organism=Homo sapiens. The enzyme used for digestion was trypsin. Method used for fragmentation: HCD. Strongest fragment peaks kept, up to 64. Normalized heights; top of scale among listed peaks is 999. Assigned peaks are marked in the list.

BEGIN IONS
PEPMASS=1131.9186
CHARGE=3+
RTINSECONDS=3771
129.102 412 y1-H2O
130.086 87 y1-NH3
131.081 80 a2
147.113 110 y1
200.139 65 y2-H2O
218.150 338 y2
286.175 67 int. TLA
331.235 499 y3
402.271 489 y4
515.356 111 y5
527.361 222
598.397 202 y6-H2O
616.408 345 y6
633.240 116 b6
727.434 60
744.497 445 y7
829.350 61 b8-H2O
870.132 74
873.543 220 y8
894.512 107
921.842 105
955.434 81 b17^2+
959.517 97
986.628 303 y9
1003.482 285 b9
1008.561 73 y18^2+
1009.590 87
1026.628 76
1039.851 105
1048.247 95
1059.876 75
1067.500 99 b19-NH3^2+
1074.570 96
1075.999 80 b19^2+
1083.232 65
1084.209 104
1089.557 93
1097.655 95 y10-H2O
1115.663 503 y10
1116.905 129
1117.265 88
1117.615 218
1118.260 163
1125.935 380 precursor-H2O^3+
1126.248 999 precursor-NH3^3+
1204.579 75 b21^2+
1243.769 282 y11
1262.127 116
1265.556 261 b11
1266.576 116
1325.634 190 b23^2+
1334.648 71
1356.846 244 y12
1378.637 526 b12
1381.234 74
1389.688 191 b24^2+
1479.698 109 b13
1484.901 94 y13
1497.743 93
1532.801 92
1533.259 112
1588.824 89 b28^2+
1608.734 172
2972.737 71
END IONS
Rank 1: SATEEDTIRMMITQGNMQLKELEKTLALAK, probability 0.99
Theoretical neutral mass: 3392.7353 Da; Matched intensity: 74%; Protein match: LYR motif-containing protein 2 (LYRM2, Q9NU23); Protein's organism: Homo sapiens; Neutral mass: 3392.734 Da; Residues the ladder does not order: S1-D6, T7-R9, Q14-M17